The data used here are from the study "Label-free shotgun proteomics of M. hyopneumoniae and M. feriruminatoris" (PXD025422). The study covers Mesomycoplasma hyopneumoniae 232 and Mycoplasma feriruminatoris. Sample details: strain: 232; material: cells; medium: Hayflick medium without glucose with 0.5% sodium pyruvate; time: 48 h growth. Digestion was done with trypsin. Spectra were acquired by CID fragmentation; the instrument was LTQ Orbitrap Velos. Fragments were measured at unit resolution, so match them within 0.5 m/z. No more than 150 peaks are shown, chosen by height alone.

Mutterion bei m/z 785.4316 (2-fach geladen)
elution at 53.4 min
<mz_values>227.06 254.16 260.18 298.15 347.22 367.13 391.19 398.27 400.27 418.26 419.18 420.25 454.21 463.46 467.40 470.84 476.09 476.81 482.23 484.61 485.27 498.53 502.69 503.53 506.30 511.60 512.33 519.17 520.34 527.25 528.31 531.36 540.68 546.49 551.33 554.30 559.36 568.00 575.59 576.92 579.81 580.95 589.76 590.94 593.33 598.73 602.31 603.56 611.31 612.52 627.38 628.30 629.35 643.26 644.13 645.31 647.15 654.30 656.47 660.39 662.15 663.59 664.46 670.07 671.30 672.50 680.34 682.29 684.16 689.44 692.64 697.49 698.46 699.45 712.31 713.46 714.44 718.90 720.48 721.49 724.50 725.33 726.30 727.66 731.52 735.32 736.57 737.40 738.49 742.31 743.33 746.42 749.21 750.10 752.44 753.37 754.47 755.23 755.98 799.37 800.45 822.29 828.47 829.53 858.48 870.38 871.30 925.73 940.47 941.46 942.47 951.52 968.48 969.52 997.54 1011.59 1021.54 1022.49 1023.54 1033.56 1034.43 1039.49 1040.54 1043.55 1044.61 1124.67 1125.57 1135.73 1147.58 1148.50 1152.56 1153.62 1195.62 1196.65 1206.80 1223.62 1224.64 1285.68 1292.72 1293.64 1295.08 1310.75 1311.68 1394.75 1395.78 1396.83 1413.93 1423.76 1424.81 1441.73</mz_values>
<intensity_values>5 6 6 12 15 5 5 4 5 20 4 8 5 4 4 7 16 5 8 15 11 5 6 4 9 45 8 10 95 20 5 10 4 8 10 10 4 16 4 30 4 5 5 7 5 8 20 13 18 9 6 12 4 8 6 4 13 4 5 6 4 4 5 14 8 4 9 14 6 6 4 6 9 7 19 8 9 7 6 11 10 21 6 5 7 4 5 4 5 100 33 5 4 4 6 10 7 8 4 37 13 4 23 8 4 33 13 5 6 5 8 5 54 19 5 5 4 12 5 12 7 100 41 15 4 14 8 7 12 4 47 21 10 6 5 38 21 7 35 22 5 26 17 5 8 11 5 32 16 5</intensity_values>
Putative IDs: {"RQLETNPEAIASIK": 0.99}
PTMs: none | Calculated monoisotopic mass: 1568.8522 Da | Intensity explained: 55% | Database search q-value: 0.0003 | Taxon: Mesomycoplasma hyopneumoniae | Order not fixed by the main ion series: R1-Q2
Annotated peaks: 1039.49 = b9; 742.31 = b6; 520.34 = b9++; 968.48 = b8; 1152.56 = b10; 1040.54 = b9 iso1; 1223.62 = b11; 1292.72 = b12-H2O; 743.33 = b6 iso1; 1423.76 = b13; 576.92 = b10++; 1310.75 = b12; 828.47 = y8; 1224.64 = b11 iso1; 1153.62 = b10 iso1; 725.33 = b6-NH3; 418.26 = y4; 602.31 = y6; 527.25 = b4; 969.52 = b8 iso1; 611.31 = b5-NH3; 1311.68 = b12 iso1; 1424.81 = b13 iso1; 1043.55 = y10; 347.22 = y3; 1022.49 = b9-NH3; 628.30 = b5; 531.36 = y5; 1195.62 = a11; 714.44 = a6 or y7-NH3; 420.25 = b7++; 829.53 = y8 iso1; 1395.78 = y13-H2O or a13; 942.47 = y9; 1285.68 = y12; 940.47 = a8; 260.18 = y2; 726.30 = b6-NH3 iso1; 528.31 = b4 iso1; 400.27 = y4-H2O; 951.52 = b8-NH3; 1023.54 = b9-NH3 iso1; 1044.61 = y10 iso1; 822.29 = b7-NH3; 419.18 = y4 iso1; 1021.54 = b9-H2O; 629.35 = b5 iso1; 398.27 = b3